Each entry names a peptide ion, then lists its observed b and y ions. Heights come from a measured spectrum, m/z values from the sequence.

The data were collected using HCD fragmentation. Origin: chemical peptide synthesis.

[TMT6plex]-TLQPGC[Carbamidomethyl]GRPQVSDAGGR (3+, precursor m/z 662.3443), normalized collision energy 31
175.12 [9.0] [y1] 331.22 [6.0] [b1] 360.20 [60.0] [y4]
443.72 [5.0] [y9 2+] 444.30 [6.0] [b2] 550.30 [21.0] [b8 2+]
562.26 [3.0] [y6] 572.36 [20.0] [b3] 630.30 [16.0] [y12 2+]
707.34 [15.0] [y14 2+] 726.43 [3.0] [b5] 771.37 [9.0] [y15 2+]
813.42 [100.0] [b13 2+] 827.91 [12.0] [y16 2+] 848.94 [8.0] [b14 2+]
877.45 [6.0] [b15 2+] 886.44 [20.0] [y9] 905.96 [11.0] [b16 2+]

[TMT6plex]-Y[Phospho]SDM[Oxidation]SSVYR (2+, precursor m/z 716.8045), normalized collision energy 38
175.12 [96.0] [y1] 338.18 [27.0] [y2] 437.25 [13.0] [y3]
473.20 [21.0] [b1] 524.28 [29.0] [y4] 560.23 [7.0] [b2]
611.31 [23.0] [y5] 675.26 [100.0] [b3] 758.35 [14.0] [y6]
822.29 [4.0] [b4] 909.33 [2.0] [b5] 996.36 [2.0] [b6]
1095.43 [3.0] [b7] 1258.49 [3.0] [b8]

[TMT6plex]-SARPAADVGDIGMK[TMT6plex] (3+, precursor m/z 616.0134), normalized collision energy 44
272.67 [10.0] [b3 2+] 317.20 [9.0] [b1] 321.20 [2.0] [b4 2+]
356.72 [3.0] [b5 2+] 376.28 [49.0] [y1] 388.24 [12.0] [b2]
392.24 [4.0] [b6 2+] 449.75 [100.0] [b7 2+] 507.32 [19.0] [y2]
527.80 [10.0] [b9 2+] 544.34 [9.0] [b3] 564.34 [65.0] [y3]
585.31 [90.0] [b10 2+] 641.85 [3.0] [b11 2+] 670.36 [15.0] [b12 2+]
677.42 [33.0] [y4] 783.47 [2.0] [b6] 792.45 [6.0] [y5]
849.47 [15.0] [y6] 898.49 [25.0] [b7] 948.54 [8.0] [y7]
1054.58 [3.0] [b9] 1063.57 [4.0] [y8] 1169.61 [26.0] [b10]
1302.69 [2.0] [y11]

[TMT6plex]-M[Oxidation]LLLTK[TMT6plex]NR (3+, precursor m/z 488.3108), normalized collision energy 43
175.12 [100.0] [y1] 289.16 [10.0] [y2] 323.71 [25.0] [y3 2+]
374.24 [13.0] [y4 2+] 377.21 [15.0] [b1] 430.78 [13.0] [y5 2+]
487.32 [22.0] [y6 2+] 490.29 [19.0] [b2] 543.86 [36.0] [y7 2+]
603.37 [5.0] [b3] 646.42 [7.0] [y3] 747.47 [9.0] [y4]
860.55 [9.0] [y5] 973.64 [5.0] [y6]

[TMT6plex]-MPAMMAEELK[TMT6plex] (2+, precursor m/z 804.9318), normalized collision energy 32
361.21 [100.0] [b1] 376.28 [28.0] [y1] 458.26 [3.0] [b2]
489.36 [22.0] [y2] 529.30 [10.0] [b3] 618.40 [17.0] [y3]
624.83 [12.0] [y9 2+] 660.34 [14.0] [b4] 747.45 [15.0] [y4]
791.38 [12.0] [b5] 818.48 [21.0] [y5] 862.42 [7.0] [b6]
949.52 [18.0] [y6] 991.46 [9.0] [b7] 1080.56 [12.0] [y7]
1120.50 [15.0] [b8] 1151.60 [7.0] [y8] 1233.59 [8.0] [b9]
1248.65 [98.0] [y9]